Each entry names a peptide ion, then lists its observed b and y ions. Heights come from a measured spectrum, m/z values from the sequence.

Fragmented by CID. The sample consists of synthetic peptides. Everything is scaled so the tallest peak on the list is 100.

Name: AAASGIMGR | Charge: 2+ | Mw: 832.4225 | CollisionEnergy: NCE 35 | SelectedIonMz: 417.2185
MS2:
143.0815/30 = b2; 175.1190/7 = y1; 214.1186/27 = b3; 232.1404/28 = y2; 238.6361/1 = y4^2
267.1469/1 = y5^2; 301.1506/35 = b4; 310.6629/2 = y6^2; 346.1814/49 = y7^2; 358.1721/18 = b5
363.1809/63 = y3; 471.2562/34 = b6; 476.2650/31 = y4; 533.2864/74 = y5; 602.2966/21 = b7
620.3185/84 = y6; 659.3181/3 = b8; 691.3556/100 = y7; 762.3927/1 = y8

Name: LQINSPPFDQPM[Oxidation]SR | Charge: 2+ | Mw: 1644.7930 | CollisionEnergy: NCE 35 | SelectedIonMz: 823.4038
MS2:
242.1499/5 = b2; 262.1510/1 = y2; 355.2340/6 = b3; 409.1864/1 = y3; 448.7002/1 = y7^2
469.2769/5 = b4; 497.2266/1 = y8^2; 506.2391/30 = y4; 545.7529/17 = y9^2; 556.3090/20 = b5
589.2690/4 = y10^2; 634.2977/32 = y5; 646.2904/1 = y11^2; 653.3617/1 = b6; 702.8325/19 = y12^2
749.3246/9 = y6; 750.4145/2 = b7; 766.8618/2 = y13^2; 896.3931/2 = y7; 897.4828/3 = b8
993.4459/10 = y8; 1012.5098/18 = b9; 1090.4987/100 = y9; 1140.5684/13 = b10; 1177.5306/22 = y10
1237.6212/1 = b11; 1291.5736/17 = y11; 1384.6566/1 = b12; 1404.6576/10 = y12; 1471.6886/1 = b13

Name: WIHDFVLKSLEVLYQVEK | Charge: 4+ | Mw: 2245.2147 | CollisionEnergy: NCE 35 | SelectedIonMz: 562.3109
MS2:
188.1155/1 = y3^2; 219.1184/1 = b3^2; 252.1448/1 = y4^2; 276.1554/2 = y2; 300.1707/1 = b2
333.6765/21 = y5^2; 347.1956/1 = b8^3; 350.1661/1 = b5^2; 375.2238/9 = y3; 376.2063/3 = b9^3
390.2185/29 = y6^2; 399.7003/1 = b6^2; 413.9010/1 = b10^3; 437.2296/1 = b3; 439.7527/6 = y7^2
456.9152/4 = b11^3; 483.6168/2 = y12^3; 489.9380/8 = b12^3; 503.2824/20 = y4; 504.2740/4 = y8^2
520.2898/2 = b8^2; 527.6327/33 = b13^3; 552.2565/1 = b4; 581.9871/3 = b14^3; 604.0048/1 = y15^3
604.3321/1 = y10^2; 620.3478/1 = b10^2; 624.6733/2 = b15^3; 649.6910/5 = y16^3; 657.6961/8 = b16^3
666.3457/87 = y5; 668.3796/4 = y11^2; 684.8691/37 = b11^2; 687.3857/3 = y17^3; 699.3250/2 = b5
700.7103/9 = b17^3; 734.4034/100 = b12^2; 774.4558/2 = y13^2; 779.4298/20 = y6; 790.9454/61 = b13^2
798.3933/3 = b6; 847.9900/1 = y14^2; 872.4771/6 = b14^2; 878.4982/3 = y7; 905.5035/1 = y15^2
911.4774/3 = b7; 936.5063/8 = b15^2; 974.0330/1 = y16^2; 986.0406/1 = b16^2; 1039.5724/1 = b8
1207.6569/1 = y10; 1368.7311/1 = b11; 1467.7994/1 = b12

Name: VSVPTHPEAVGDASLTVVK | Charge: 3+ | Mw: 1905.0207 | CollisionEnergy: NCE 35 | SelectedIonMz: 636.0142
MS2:
187.1077/1 = b2; 246.1812/1 = y2; 280.1943/1 = y5^2; 286.1761/1 = b3; 311.1714/1 = b6^2
345.2496/1 = y3; 359.2289/1 = y7^2; 359.6978/1 = b7^2; 383.2289/1 = b4; 416.7424/1 = y8^2
424.2191/1 = b8^2; 445.2531/1 = y9^2; 446.2973/1 = y4; 459.7376/1 = b9^2; 484.2766/1 = b5
509.2718/1 = b10^2; 530.3058/1 = y11^2; 537.7825/1 = b11^2; 559.3813/1 = y5; 595.2960/1 = b12^2
643.3535/1 = y13^2; 646.4134/3 = y6; 674.3306/1 = b14^2; 711.8830/1 = y14^2; 717.4505/2 = y7
718.3882/1 = b7; 730.8726/1 = b15^2; 762.4069/1 = y15^2; 781.3965/1 = b16^2; 810.9332/100 = y16^2
830.9307/1 = b17^2; 832.4775/2 = y8; 847.4308/1 = b8; 860.4674/32 = y17^2; 880.4649/1 = b18^2
889.4989/6 = y9; 903.9835/18 = y18^2; 918.4680/1 = b9; 988.5673/1 = y10; 1017.5364/1 = b10
1059.6045/1 = y11; 1074.5579/1 = b11; 1189.5848/1 = b12; 1260.6219/1 = b13; 1285.6998/1 = y13
1347.6539/1 = b14; 1460.7380/1 = b15

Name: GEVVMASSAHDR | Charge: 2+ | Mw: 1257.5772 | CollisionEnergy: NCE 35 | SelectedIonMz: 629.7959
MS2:
187.0713/4 = b2; 286.1397/30 = b3; 290.1459/7 = y2; 336.6566/1 = y6^2; 372.1752/4 = y7^2
385.2082/17 = b4; 427.2048/16 = y3; 437.6954/12 = y8^2; 485.2266/1 = b10^2; 487.2296/39 = y9^2
498.2419/24 = y4; 516.2487/10 = b5; 536.7639/36 = y10^2; 585.2739/32 = y5; 587.2858/15 = b6
601.2852/2 = y11^2; 672.3060/75 = y6; 674.3178/6 = b7; 743.3431/95 = y7; 761.3498/10 = b8
832.3869/2 = b9; 874.3836/100 = y8; 969.4459/11 = b10; 973.4520/26 = y9; 1072.5204/3 = y10
1084.4728/11 = b11; 1201.5630/1 = y11

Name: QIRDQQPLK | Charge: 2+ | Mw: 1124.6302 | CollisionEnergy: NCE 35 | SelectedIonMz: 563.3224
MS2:
242.1499/2 = b2; 243.1577/1 = y4^2; 257.1426/1 = b4^2; 260.1969/3 = y2; 321.1719/1 = b5^2
357.2496/62 = y3; 385.2012/13 = b6^2; 398.2510/4 = b3; 433.7276/22 = b7^2; 442.7511/22 = y7^2
485.3082/5 = y4; 490.2696/11 = b8^2; 499.2931/10 = y8^2; 513.2780/97 = b4; 613.3668/83 = y5
641.3365/9 = b5; 728.3937/7 = y6; 769.3951/100 = b6; 866.4479/3 = b7; 884.4948/6 = y7
979.5320/39 = b8; 997.5789/11 = y8

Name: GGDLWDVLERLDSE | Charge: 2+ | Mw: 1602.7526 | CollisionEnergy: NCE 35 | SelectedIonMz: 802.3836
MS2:
230.0771/2 = b3; 235.0925/29 = y2; 343.1612/17 = b4; 350.1194/28 = y3; 431.2193/4 = y7^2
463.2035/27 = y4; 480.7535/1 = y8^2; 529.2405/44 = b5; 538.2669/2 = y9^2; 619.3046/100 = y5
631.3066/8 = y10^2; 644.2675/26 = b6; 687.8486/23 = y11^2; 728.8570/21 = b13^2; 743.3359/65 = b7
745.3621/67 = y12^2; 748.3472/66 = y6; 856.4199/52 = b8; 861.4312/80 = y7; 960.4996/27 = y8
985.4625/36 = b9; 1075.5266/41 = y9; 1141.5636/29 = b10; 1254.6477/30 = b11; 1261.6060/8 = y10
1369.6747/18 = b12; 1374.6899/6 = y11; 1456.7067/1 = b13

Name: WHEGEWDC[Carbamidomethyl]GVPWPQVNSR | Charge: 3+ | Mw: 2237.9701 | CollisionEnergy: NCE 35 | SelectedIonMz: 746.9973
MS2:
227.0977/1 = b3^2; 238.1348/1 = y4^2; 262.1510/1 = y2; 302.1641/1 = y5^2; 320.1297/1 = b5^2
324.1455/2 = b2; 350.6905/11 = y6^2; 376.1939/3 = y3; 413.1694/1 = b6^2; 453.1881/1 = b3
470.6828/2 = b7^2; 475.2623/3 = y4; 492.2565/100 = y8^2; 510.2096/2 = b4; 541.7907/1 = y9^2
570.3015/3 = y10^2; 579.2089/6 = b9^2; 603.3209/6 = y5; 628.7431/55 = b10^2; 639.2521/4 = b5
650.3168/3 = y11^2; 677.2695/6 = b11^2; 700.3737/68 = y6; 707.8303/2 = y12^2; 770.3091/20 = b12^2
800.8699/3 = y13^2; 818.8355/2 = b13^2; 825.3315/4 = b6; 865.3912/1 = y14^2; 882.8648/1 = b14^2
886.4530/5 = y7; 932.3990/5 = b15^2; 940.3584/5 = b7; 983.5057/98 = y8; 989.4205/5 = b16^2
1032.9365/3 = b17^2; 1082.5741/2 = y9; 1100.3890/2 = b8; 1139.5956/1 = y10; 1157.4105/3 = b9
1256.4789/51 = b10; 1299.6262/1 = y11; 1353.5317/1 = b11; 1539.6110/2 = b12

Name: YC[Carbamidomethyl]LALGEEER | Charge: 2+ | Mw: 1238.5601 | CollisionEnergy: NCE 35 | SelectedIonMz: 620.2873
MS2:
175.1190/2 = y1; 304.1616/27 = y2; 310.1377/1 = y5^2; 324.1013/37 = b2; 366.6798/1 = y6^2
402.1983/1 = y7^2; 433.2041/28 = y3; 437.1853/23 = b3; 508.2224/32 = b4; 538.7557/57 = y9^2
562.2467/13 = y4; 678.3279/4 = b6; 732.3522/76 = y6; 803.3893/81 = y7; 807.3705/7 = b7
916.4734/100 = y8; 936.4131/8 = b8; 1065.4557/8 = b9; 1076.5040/6 = y9

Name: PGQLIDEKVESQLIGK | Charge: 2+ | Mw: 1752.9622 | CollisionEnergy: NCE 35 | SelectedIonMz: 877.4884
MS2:
283.1401/31 = b3; 317.2183/14 = y3; 396.2242/40 = b4; 430.3024/10 = y4; 437.2556/2 = y8^2
441.2400/3 = b8^2; 501.3031/2 = y9^2; 509.3082/47 = b5; 555.2955/6 = b10^2; 558.3610/8 = y5
565.8244/1 = y10^2; 598.8115/1 = b11^2; 623.3379/3 = y11^2; 624.3351/59 = b6; 645.3930/55 = y6
662.8408/13 = b12^2; 679.8799/5 = y12^2; 719.3828/29 = b13^2; 736.4219/15 = y13^2; 753.3777/39 = b7
774.4356/48 = y7; 775.9249/28 = b14^2; 800.4512/19 = y14^2; 804.4356/23 = b15^2; 828.9620/27 = y15^2
881.4727/8 = b8; 980.5411/33 = b9; 1001.5990/51 = y9; 1109.5837/53 = b10; 1130.6416/81 = y10
1196.6157/15 = b11; 1245.6685/100 = y11; 1324.6743/18 = b12; 1358.7526/40 = y12; 1437.7584/33 = b13
1471.8367/12 = y13; 1550.8424/39 = b14; 1599.8953/1 = y14; 1607.8639/6 = b15; 1656.9166/1 = y15

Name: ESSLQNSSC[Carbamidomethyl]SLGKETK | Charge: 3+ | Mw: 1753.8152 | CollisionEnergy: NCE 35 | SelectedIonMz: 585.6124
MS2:
189.1052/1 = y3^2; 217.0819/1 = b2; 248.1605/1 = y2; 253.1527/1 = y4^2; 281.6634/1 = y5^2
304.1139/1 = b3; 338.2054/1 = y6^2; 377.2031/1 = y3; 381.7214/3 = y7^2; 417.1980/1 = b4
461.7368/1 = y8^2; 505.2528/6 = y9^2; 505.2980/6 = y4; 548.7688/19 = y10^2; 562.3195/5 = y5
605.7902/100 = y11^2; 669.8195/93 = y12^2; 675.4036/1 = y6; 726.3616/6 = y13^2; 746.3315/1 = b7
754.3383/1 = b14^2; 762.4356/1 = y7; 769.8776/9 = y14^2; 804.8621/1 = b15^2; 813.3936/1 = y15^2
833.3635/1 = b8; 922.4662/1 = y8; 993.3942/1 = b9; 1009.4983/1 = y9; 1080.4263/1 = b10

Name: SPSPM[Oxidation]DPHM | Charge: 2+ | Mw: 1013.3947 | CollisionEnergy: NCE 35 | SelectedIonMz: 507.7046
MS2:
150.0583/1 = y1; 185.0921/3 = b2; 250.1021/1 = y4^2; 272.1241/3 = b3; 287.1172/3 = y2
323.6198/1 = y5^2; 369.1768/1 = b4; 372.1462/4 = y6^2; 384.1700/100 = y3; 415.6622/19 = y7^2
433.1791/8 = b8^2; 464.1886/3 = y8^2; 499.1969/13 = y4; 516.2123/1 = b5; 631.2392/96 = b6
646.2324/1 = y5; 728.2920/1 = b7; 743.2851/12 = y6; 830.3171/7 = y7; 865.3509/1 = b8
927.3699/1 = y8

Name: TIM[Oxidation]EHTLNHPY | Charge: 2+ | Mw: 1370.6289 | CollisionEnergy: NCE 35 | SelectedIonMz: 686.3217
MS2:
215.1390/1 = b2; 279.1339/65 = y2; 322.1635/1 = y5^2; 362.1744/2 = b3; 365.1654/2 = b6^2
372.6874/1 = y6^2; 416.1928/7 = y3; 441.2169/4 = y7^2; 491.2170/4 = b4; 530.2358/13 = y4
547.2584/26 = b9^2; 579.2559/85 = y9^2; 595.7848/18 = b10^2; 628.2759/17 = b5; 635.7979/10 = y10^2
643.3198/18 = y5; 729.3236/9 = b6; 744.3675/27 = y6; 842.4077/10 = b7; 881.4265/22 = y7
956.4506/19 = b8; 1010.4690/17 = y8; 1093.5095/100 = b9; 1157.5044/13 = y9; 1190.5623/1 = b10